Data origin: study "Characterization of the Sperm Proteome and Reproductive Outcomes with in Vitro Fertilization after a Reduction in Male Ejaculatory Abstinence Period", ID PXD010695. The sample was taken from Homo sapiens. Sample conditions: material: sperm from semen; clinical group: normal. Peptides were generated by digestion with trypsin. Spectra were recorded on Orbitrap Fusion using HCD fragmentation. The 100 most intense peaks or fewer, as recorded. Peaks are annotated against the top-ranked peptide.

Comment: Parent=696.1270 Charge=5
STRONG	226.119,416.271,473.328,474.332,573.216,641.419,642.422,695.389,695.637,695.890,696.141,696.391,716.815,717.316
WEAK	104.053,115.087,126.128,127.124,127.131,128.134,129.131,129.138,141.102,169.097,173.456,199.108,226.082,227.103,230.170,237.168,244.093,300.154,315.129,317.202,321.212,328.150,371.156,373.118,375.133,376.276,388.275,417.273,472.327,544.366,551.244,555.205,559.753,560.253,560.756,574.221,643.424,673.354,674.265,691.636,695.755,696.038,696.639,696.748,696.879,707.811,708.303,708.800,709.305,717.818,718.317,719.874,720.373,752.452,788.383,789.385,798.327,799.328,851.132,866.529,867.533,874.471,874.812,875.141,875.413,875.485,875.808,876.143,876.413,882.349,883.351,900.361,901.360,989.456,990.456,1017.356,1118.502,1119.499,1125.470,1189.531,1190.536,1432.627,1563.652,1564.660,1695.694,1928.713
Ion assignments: 376.28 y1; 473.33 y2; 237.17 y2++; 544.37 y3; 641.42 y4; 321.21 y4++; 866.53 y6; 719.87 y12++; 317.20 b1; 416.27 b2; 673.35 b4; 788.38 b5; 875.41 b6; 989.46 b7; 1118.50 b8; 1189.53 b9; 1432.63 b11; 1563.65 b12; 752.45 y5-NH3; 388.28 a2; 141.10 internal PA-CO; 169.10 internal PA; 199.11 internal TP; 226.08 internal NE-H2O; 226.12 internal PQ; 227.10 internal PE; 244.09 internal NE; 300.15 internal TPT; 315.13 internal NEA; 328.15 internal PET; 371.16 internal PTGD; 373.12 internal PC[Carbamidomethyl]D; 375.13 internal NEM; 573.22 internal PTGDSD; 104.05 immonium M; 230.17 intact tag; 126.13 reporter ion; 127.12 reporter ion; 127.13 reporter ion; 128.13 reporter ion; 129.13 reporter ion; 129.14 reporter ion; 417.27 b2 isotope; 474.33 y2 isotope; 574.22 internal PTGDSD isotope; 642.42 y4 isotope; 643.42 y4 2nd isotope; 720.37 y12++ isotope; 789.39 b5 isotope; 867.53 y6 isotope; 990.46 b7 isotope; 1119.50 b8 isotope; 1190.54 b9 isotope; 1564.66 b12 isotope
Possible sequences: {"[TMT6plex]-SVPC[Carbamidomethyl]DSNEANEMM[Oxidation]PETPTGDSDPQPAPK[TMT6plex] at M+1": 0.75, "[TMT6plex]-SVPC[Carbamidomethyl]DSNEANEM[Oxidation]MPETPTGDSDPQPAPK[TMT6plex] at M+1": 0.15}
Same sequence; the site is what is uncertain.
Protein match: Sperm protein associated with the nucleus on the X chromosome A (SPANXA1, Q9NS26)
Organism: Homo sapiens